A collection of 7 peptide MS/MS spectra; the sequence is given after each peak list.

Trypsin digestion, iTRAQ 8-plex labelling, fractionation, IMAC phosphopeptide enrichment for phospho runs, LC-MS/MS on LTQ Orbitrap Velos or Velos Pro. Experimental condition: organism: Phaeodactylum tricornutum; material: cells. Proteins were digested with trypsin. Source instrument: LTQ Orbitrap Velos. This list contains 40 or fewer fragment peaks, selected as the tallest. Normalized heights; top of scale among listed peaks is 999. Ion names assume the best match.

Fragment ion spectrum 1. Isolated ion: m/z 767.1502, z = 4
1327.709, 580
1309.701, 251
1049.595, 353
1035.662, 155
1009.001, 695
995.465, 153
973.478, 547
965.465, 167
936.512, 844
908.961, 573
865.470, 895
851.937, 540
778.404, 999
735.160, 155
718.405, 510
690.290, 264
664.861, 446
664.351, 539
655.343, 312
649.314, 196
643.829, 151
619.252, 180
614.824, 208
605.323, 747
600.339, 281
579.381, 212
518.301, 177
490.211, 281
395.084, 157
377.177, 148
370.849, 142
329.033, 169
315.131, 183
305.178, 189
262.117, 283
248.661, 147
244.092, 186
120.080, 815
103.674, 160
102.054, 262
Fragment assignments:
immonium E	102.054
immonium F	120.080
int(NE)	244.092
int(FN)	262.117
y3	305.178
int(NEA)	315.131
int(PMFN)	490.211
y6	605.323
b11²⁺	614.824
int(PMFNE)	619.252
b17³⁺	649.314
b12-H2O²⁺	655.343
b12²⁺	664.351
int(PMFNEA)	690.290
y7	718.405
b14²⁺	778.404
b15²⁺	851.937
y8	865.470
b16²⁺	908.961
y9	936.512
b17²⁺	973.478
b18²⁺	1009.001
y10	1049.595
b12-H2O	1309.701
b12	1327.709
ID: NGVHIINLEHTVPMFNEALAFISNVASK
Match probability: 0.90
Could also be: nothing close

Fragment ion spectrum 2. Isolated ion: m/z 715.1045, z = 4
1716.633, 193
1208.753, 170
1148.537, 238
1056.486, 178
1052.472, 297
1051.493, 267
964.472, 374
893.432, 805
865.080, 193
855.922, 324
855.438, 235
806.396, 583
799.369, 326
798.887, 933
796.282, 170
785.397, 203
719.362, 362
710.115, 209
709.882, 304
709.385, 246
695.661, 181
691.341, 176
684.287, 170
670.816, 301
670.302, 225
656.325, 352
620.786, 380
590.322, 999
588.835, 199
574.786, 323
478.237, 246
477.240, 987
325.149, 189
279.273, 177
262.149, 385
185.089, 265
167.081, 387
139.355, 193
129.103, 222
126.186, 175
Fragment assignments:
y2	262.149
y4	477.240
y11²⁺	574.786
y5	590.322
b10²⁺	620.786
y6	719.362
b14²⁺	798.887
y7	806.396
b15²⁺	855.438
y8	893.432
y9	964.472
y10	1051.493
y11	1148.537
ID: TDYHYKFDGLVLSGLPSASSELSQSR
Match probability: 0.90
Could also be: nothing close

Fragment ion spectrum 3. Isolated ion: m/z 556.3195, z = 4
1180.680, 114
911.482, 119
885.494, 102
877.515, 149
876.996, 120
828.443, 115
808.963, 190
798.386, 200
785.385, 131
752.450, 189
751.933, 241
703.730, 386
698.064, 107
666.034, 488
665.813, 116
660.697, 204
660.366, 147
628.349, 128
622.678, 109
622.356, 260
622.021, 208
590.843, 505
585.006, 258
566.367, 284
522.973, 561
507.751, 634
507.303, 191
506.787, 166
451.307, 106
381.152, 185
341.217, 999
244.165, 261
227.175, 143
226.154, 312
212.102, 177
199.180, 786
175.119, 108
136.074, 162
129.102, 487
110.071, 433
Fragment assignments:
immonium H	110.071
y1-H2O	129.102
a2	199.180
int(PN)	212.102
y2-H2O	226.154
b2	227.175
y2	244.165
y3	341.217
int(DQH)	381.152
y5	566.367
y15³⁺	585.006
y10²⁺	590.843
b17³⁺	660.366
b17³⁺+i	660.697
y17³⁺	666.034
y18³⁺	703.730
y13²⁺	751.933
y15²⁺	876.996
y10	1180.680
ID: LLDQHLGKHPNFQKPKPPK
Match probability: 0.90
Could also be: nothing close

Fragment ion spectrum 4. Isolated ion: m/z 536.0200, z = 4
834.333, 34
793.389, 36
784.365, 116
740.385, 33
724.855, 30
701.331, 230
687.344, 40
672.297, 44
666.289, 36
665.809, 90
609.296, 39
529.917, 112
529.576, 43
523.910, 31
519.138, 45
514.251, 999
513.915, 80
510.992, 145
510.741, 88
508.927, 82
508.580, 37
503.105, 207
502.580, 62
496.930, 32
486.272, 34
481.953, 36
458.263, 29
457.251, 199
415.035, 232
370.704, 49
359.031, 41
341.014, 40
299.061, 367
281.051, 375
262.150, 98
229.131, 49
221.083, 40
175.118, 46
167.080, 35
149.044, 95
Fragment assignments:
y1	175.118
y4²⁺	229.131
y7²⁺	370.704
y4	457.251
b11²⁺	665.809
b12²⁺	701.331
b14-H2O²⁺	784.365
b6	793.389
ID: HHRHPQPYYGGAPSVPANR
Match probability: 0.90
Could also be: nothing close

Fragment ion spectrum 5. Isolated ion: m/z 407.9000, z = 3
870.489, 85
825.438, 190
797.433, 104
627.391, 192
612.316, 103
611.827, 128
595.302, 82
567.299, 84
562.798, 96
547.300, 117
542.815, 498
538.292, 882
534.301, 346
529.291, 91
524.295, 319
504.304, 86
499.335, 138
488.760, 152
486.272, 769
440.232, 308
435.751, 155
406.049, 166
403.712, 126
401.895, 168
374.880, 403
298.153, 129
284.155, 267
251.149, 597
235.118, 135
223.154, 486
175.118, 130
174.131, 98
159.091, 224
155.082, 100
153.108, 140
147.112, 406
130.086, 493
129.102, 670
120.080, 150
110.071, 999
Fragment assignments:
immonium H	110.071
y1-H2O	129.102
y1-NH3	130.086
y1	147.112
immonium W	159.091
a2	223.154
b2	251.149
b5²⁺	298.153
prec-H2O³⁺	401.895
y7²⁺	435.751
b7²⁺	440.232
y8²⁺	486.272
b8²⁺	488.760
y4	499.335
b9-H2O²⁺	529.291
y9-NH3²⁺	534.301
b9²⁺	538.292
y9²⁺	542.815
a5	567.299
b5	595.302
y5	627.391
y7	870.489
ID: HLTGWQRPVK
Match probability: 0.99
Could also be: nothing close

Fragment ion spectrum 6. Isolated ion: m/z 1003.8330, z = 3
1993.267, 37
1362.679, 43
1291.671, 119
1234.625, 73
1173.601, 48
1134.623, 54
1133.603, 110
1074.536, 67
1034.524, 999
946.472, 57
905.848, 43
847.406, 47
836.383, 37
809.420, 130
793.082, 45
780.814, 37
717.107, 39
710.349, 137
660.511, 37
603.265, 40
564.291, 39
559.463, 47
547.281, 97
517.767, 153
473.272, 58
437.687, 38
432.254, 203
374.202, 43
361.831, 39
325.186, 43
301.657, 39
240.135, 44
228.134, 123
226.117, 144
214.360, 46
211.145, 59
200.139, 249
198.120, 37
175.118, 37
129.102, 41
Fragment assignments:
y1	175.118
a2	200.139
int(PL)	211.145
int(PQ)	226.117
b2	228.134
int(VPQ)	325.186
y4	432.254
int(PLYV)	473.272
y9²⁺	517.767
y5	547.281
y6	710.349
y7	809.420
y9	1034.524
b9	1074.536
y10	1133.603
b10	1173.601
y11	1234.625
y12	1291.671
y13	1362.679
ID: NLTDEKPLYVTNGSDAGTVPQVYDTVGR
Match probability: 0.90
Could also be: nothing close

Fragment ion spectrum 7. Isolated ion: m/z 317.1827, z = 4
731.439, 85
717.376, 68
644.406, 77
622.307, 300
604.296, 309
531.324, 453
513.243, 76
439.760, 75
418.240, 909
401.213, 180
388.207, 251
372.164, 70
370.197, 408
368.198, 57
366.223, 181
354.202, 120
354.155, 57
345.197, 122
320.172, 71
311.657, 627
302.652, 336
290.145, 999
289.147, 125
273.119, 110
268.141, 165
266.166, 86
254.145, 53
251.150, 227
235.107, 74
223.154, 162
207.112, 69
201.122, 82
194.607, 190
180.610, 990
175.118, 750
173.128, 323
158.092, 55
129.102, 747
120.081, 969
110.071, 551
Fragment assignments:
immonium H	110.071
immonium F	120.081
y1-NH3	158.092
int(SI-CO)	173.128
y1	175.118
b3²⁺	194.607
int(SI)	201.122
int(FS-CO)	207.112
a2	223.154
int(FS)	235.107
b2	251.150
y4²⁺	266.166
b4²⁺	268.141
y2-NH3	273.119
y2	290.145
b5-H2O²⁺	302.652
b5²⁺	311.657
int(HFS-H2O)	354.155
y6²⁺	366.223
b6²⁺	368.198
b3-H2O	370.197
int(HFS)	372.164
b3	388.207
y3-NH3	401.213
y3	418.240
y7²⁺	439.760
y4	531.324
b5-H2O	604.296
b5	622.307
y5	644.406
b6-H2O	717.376
y6	731.439
ID: HLHFSIIKDR
Match probability: 0.99
Could also be: nothing close